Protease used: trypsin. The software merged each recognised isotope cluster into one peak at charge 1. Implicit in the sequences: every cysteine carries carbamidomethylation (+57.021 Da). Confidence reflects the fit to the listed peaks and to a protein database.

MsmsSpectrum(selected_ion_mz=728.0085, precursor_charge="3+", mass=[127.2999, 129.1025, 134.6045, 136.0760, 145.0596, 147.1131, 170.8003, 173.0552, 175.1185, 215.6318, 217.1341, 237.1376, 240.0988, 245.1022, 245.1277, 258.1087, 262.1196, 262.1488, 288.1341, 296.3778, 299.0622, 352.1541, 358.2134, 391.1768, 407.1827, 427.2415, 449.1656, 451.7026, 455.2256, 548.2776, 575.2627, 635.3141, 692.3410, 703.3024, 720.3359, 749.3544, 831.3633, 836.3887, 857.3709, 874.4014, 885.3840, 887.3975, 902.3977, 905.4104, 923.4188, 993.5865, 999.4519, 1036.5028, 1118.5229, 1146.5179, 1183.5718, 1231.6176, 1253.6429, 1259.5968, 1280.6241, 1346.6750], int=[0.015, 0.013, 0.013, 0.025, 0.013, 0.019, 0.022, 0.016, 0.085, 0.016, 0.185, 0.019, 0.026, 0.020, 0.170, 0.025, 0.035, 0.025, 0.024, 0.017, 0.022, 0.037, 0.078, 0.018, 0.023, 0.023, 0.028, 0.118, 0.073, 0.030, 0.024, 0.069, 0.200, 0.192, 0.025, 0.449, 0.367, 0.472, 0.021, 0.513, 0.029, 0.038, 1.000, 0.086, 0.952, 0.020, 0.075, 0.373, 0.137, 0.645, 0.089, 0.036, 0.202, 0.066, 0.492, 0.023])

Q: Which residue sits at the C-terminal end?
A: Arginine, written R.

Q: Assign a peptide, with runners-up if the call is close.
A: RSGSGEEQAPFLSSGGSSQASR 0.99

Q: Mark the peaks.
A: 175.1185 y1+, 262.1488 y2+, 548.2776 y5+, 635.3141 y6+, 749.3544 y8+, 836.3887 y9+, 923.4188 y10+, 1036.5028 y11+, 1183.5718 y12+, 1280.6241 y13+, 703.3024 b7+, 352.1541 b7++, 831.3633 b8+, 902.3977 b9+, 451.7026 b9++, 999.4519 b10+, 1146.5179 b11+, 1259.5968 b12+, 245.1277 y2-NH3+, 905.4104 y10-H2O+, 407.1827 b8-H2O++, 874.4014 a9+, 1118.5229 a11+, 145.0596 internal SG, 240.0988 internal EQ-H2O, 258.1087 internal EQ, 358.2134 internal PFL

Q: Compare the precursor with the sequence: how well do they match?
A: We calculate m/z 728.0088, so the error is -0.4 ppm.

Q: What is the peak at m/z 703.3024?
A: The signal at m/z 703.3024 is annotated b7+: the first 7 residues (RSGSGEE), charge 1+.